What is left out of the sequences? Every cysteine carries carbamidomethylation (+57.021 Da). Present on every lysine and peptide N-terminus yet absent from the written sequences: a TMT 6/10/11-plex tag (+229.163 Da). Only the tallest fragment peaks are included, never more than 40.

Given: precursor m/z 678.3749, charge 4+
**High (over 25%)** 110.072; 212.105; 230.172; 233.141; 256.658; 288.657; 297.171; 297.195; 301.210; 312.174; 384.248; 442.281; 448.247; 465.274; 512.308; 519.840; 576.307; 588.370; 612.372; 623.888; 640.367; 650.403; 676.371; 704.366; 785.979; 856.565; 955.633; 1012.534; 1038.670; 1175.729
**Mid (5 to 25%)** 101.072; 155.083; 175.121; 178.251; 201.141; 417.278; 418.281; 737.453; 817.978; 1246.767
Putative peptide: AM(+15.99)QQIGSDPGGIAHM(+15.99)VGKPIGR - 0.85; something unlisted - 0.15
PTMs: oxidation on M2 and oxidation on M15
Precursor mass error: +9.0 ppm
Explained intensity: 62%
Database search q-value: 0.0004
Protein: Dihydropteroate synthase (Dhaf_0151, B8FZD6)
Location: 20-41
Taxon: Desulfitobacterium hafniense
Observed mass: 2709.470 Da
Peak identities: y1 +R 175.12, y4 +PIG 442.28, y6 +GK 856.57, y7 +V 955.63, y14²⁺ 817.98, b1 +A 301.21, b2 +M(+15.99) 448.25, b3 +Q 576.31, b4 +Q 704.37, y8-CH4SO 1038.67, y9-CH4SO 1175.73, y10-CH4SO 1246.77, y14-CH4SO²⁺ 785.98, b2-CH4SO 384.25, b3-CH4SO 512.31, b4-CH4SO 640.37, b8-CH4SO 1012.53, a4 676.37, internal PGG 212.11, Q immonium 101.07, H immonium 110.07, tag ion 230.17

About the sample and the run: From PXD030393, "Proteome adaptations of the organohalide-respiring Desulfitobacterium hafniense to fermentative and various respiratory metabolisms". The sample derives from Desulfitobacterium hafniense DCB-2. The sample: strain: DCB-2; material: cells; extract: OFF-Gel peptide fraction; fraction: 12. The peptides result from digestion with trypsin. Spectra from Orbitrap Fusion Lumos, fragmentation method HCD.